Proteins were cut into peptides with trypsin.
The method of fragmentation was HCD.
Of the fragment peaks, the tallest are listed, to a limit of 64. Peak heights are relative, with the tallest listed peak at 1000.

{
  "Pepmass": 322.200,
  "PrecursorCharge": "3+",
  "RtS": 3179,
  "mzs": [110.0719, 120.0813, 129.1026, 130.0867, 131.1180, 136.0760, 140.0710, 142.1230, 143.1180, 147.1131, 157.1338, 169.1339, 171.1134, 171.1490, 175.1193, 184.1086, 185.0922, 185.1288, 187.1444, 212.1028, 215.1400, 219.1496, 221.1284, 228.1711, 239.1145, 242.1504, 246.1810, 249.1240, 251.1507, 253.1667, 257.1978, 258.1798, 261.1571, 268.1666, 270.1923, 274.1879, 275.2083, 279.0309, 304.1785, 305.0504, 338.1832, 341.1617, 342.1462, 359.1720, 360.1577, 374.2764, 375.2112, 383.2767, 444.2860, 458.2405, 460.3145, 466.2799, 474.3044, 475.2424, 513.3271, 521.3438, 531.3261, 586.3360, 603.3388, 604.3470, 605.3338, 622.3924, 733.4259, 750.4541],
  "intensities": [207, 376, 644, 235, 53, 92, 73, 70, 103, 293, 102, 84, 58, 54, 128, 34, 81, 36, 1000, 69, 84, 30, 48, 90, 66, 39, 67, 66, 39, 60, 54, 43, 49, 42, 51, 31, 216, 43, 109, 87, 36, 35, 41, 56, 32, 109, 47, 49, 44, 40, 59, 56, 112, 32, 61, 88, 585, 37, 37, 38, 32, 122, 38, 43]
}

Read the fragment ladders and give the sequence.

The precursor is at m/z 322.200, its charge is 3+, and its neutral mass is 963.578 Da.

y series | from C-terminus | start H2O + H+ (19.018):
y1 147.1131: +128.0953 = K
y2 275.2083: +128.0952 = K
y3 374.2764: +99.0681 = V
y4 521.3438: +147.0674 = F
y5 622.3924: +101.0486 = T
y6 750.4541: +128.0617 = Q
Remaining mass between the last y ion and MH+: 214.13 = a gap that fits L/I + T (order open)

These steps get as far as <gap 214.13>QTFVKK, leaving the gaps open.

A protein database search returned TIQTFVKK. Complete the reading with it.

214.13 = TI (calculated 214.132)
Peptide mass: 963.575 Da (calculated).

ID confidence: secure
Interpreted peaks: 147.1131: y1, 275.2083: y2, 374.2764: y3, 521.3438: y4, 622.3924: y5, 750.4541: y6, 215.1400: b2, 129.1026: y1-H2O, 130.0867: y1-NH3, 257.1978: y2-H2O, 258.1798: y2-NH3, 733.4259: y6-NH3, 187.1444: a2, 120.0813: F immonium